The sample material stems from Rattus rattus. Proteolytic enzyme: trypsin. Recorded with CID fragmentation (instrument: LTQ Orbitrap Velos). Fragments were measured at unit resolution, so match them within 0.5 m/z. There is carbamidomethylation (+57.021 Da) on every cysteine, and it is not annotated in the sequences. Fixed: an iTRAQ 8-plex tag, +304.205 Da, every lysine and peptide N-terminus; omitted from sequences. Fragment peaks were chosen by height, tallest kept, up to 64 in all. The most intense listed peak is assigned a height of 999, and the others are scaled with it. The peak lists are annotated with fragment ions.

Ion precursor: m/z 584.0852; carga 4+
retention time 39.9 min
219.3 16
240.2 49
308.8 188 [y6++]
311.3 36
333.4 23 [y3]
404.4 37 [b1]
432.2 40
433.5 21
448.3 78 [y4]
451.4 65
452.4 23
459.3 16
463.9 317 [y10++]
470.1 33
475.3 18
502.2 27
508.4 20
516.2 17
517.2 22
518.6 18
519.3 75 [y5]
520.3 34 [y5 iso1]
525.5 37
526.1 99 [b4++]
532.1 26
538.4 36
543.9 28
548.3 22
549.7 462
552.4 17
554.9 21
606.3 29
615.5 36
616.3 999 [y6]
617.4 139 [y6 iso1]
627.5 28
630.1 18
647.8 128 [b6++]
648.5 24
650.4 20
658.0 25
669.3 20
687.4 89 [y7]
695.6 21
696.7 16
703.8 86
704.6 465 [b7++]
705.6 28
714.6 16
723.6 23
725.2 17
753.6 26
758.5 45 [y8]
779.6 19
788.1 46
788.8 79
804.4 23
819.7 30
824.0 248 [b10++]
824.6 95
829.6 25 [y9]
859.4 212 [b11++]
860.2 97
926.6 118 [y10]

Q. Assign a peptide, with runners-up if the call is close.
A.
* VIKTDELPAAAPADSAR	99%

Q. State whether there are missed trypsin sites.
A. 1: after K3.